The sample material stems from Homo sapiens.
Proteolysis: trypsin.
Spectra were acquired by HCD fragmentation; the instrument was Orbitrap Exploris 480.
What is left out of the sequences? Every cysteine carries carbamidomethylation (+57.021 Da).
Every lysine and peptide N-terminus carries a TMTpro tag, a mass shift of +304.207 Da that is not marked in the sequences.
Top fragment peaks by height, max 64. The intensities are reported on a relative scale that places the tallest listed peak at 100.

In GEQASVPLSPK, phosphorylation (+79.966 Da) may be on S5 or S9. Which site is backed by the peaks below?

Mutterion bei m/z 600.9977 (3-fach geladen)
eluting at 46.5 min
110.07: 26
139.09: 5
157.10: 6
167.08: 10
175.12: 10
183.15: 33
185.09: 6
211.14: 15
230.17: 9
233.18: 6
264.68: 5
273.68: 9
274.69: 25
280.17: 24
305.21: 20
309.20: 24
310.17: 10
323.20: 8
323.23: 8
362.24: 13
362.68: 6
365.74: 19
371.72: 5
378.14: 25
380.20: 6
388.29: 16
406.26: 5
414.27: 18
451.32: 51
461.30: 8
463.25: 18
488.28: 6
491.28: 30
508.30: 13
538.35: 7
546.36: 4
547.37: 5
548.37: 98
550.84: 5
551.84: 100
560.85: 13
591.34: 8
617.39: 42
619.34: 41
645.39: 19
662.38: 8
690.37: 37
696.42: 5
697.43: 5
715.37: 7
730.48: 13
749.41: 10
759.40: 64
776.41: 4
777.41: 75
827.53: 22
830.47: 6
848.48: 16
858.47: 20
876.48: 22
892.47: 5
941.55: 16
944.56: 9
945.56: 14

The assignment to S9 agrees with y5++ at 463.25, b5+ at 777.41 and b6+ at 876.48, while the assignment to S5 does not. Localized to S9: GEQASVPLS[Phospho]PK.

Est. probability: 99%
Explained peaks: 183.15 is int(PL-CO) | 211.14 is int(PL) | 274.69 is y2++ | 305.21 is cleaved tag | 309.20 is y3-H3PO4++ | 362.24 is b1+ | 365.74 is y4-H3PO4++ | 378.14 is int(PLS[Phospho]) | 414.27 is y5-H3PO4++ | 451.32 is y1+ | 463.25 is y5++ | 491.28 is b2+ | 548.37 is y2+ | 591.34 is a3+ | 617.39 is y3-H3PO4+ | 619.34 is b3+ | 662.38 is a4+ | 690.37 is b4+ | 715.37 is y3+ | 730.48 is y4-H3PO4+ | 749.41 is a5+ | 759.40 is b5-H2O+ | 777.41 is b5+ | 827.53 is y5-H3PO4+ | 848.48 is a6+ | 858.47 is b6-H2O+ | 876.48 is b6+